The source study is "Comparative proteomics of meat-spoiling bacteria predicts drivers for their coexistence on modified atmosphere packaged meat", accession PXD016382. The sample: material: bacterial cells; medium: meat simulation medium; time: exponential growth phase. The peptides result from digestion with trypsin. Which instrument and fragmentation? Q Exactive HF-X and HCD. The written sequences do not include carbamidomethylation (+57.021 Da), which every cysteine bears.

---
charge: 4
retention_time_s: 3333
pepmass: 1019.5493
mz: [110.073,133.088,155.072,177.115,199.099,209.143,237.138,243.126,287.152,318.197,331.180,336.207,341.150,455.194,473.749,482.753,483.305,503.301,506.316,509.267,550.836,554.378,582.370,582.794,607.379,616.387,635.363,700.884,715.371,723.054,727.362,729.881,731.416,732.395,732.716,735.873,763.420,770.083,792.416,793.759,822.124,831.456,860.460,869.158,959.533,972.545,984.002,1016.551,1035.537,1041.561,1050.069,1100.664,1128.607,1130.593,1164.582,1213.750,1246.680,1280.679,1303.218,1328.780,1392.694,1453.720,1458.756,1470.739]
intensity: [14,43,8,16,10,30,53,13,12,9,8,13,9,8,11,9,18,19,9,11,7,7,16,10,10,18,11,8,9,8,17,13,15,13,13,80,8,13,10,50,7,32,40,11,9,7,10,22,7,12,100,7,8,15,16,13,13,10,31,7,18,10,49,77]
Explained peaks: [(110.073, "imm H"), (209.143, "a2"), (237.138, "b2"), (318.197, "b3-H2O"), (336.207, "b3"), (341.150, "internal-PDQ"), (455.194, "internal-PDQN"), (473.749, "b10-H2O++"), (482.753, "b10++"), (503.301, "y5"), (506.316, "b5"), (509.267, "b11-H2O++"), (582.794, "b12++"), (616.387, "y6"), (635.363, "b6"), (727.362, "y14-NH3++"), (731.416, "y7"), (735.873, "y14++"), (763.420, "b8"), (770.083, "b22+++"), (792.416, "y15++"), (793.759, "b23+++"), (831.456, "b24+++"), (860.460, "y8"), (869.158, "b25+++"), (959.533, "y9"), (984.002, "b19-H2O++"), (1016.551, "y10"), (1035.537, "b11"), (1128.607, "y32+++"), (1130.593, "y11"), (1164.582, "b12"), (1246.680, "b24++"), (1303.218, "b25++"), (1392.694, "b14"), (1453.720, "y14-NH3"), (1470.739, "y14")]
Assignment: HVVGLEGANSAEIDPETKHPIIALLPDQNGVEDLGGTLR [0.99]
PTMs: none | Calculated monoisotopic mass: 4074.1022 Da | Error: +16.2 ppm | Share of listed intensity explained: 63% | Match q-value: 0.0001 | Protein: CTP synthase (pyrG, A0A1D2JY35) | Location: 394-432 | Protein's organism: Brochothrix thermosphacta